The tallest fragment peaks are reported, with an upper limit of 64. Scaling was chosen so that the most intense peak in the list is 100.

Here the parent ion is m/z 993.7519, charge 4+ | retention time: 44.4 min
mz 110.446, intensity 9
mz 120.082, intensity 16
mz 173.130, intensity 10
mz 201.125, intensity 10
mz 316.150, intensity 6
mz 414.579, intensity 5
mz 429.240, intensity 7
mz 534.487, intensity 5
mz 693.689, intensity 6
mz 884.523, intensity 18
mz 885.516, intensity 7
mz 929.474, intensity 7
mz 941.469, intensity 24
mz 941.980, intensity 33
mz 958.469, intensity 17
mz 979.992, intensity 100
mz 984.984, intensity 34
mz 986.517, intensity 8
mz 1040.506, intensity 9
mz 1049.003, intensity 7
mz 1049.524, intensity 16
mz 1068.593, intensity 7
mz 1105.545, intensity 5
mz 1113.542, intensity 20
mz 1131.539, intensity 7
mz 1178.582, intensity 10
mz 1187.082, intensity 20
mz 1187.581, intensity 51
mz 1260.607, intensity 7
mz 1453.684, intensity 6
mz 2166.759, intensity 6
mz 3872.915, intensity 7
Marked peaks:
120.082 immonium F
173.130 a2
201.125 b2
316.150 b3
429.240 b4
884.523 b8
929.474 b17-H2O++
941.469 y16++
984.984 y17++
1040.506 y18-NH3++
1049.003 y18++
1068.593 b10
1113.542 y19++
1178.582 y20-NH3++
1187.082 y20++
1187.581 y20++ M+1
1260.607 y21++
1453.684 y12-H2O
Candidate sequences: {"TVDILKDVPSPDATFFEQSPITVDEFETYRDLAGR": "90%"}
Precursor error: +7.8 ppm | Measured neutral mass: 3970.978 Da | Order taken from the database: T1-V2, L5-V8, P9-S10, P11-T14, P20-R35

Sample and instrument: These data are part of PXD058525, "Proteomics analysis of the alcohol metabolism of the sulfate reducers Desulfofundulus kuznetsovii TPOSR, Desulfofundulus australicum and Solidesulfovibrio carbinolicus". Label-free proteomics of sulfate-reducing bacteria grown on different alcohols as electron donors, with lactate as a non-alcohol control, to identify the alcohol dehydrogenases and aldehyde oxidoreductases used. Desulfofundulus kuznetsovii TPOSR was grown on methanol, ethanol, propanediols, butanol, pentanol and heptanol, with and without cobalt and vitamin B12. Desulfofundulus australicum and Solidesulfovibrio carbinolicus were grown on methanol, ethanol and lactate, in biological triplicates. Conditions of this sample: material: cells; genotype: wild type; treatment: electron donor: ethanol; dose: 20 mM; medium: sulfate basal medium with cobalt and vitamin B12; time: mid-exponential phase. Digestion was done with trypsin. Recorded with HCD fragmentation (instrument: Orbitrap Exploris 480).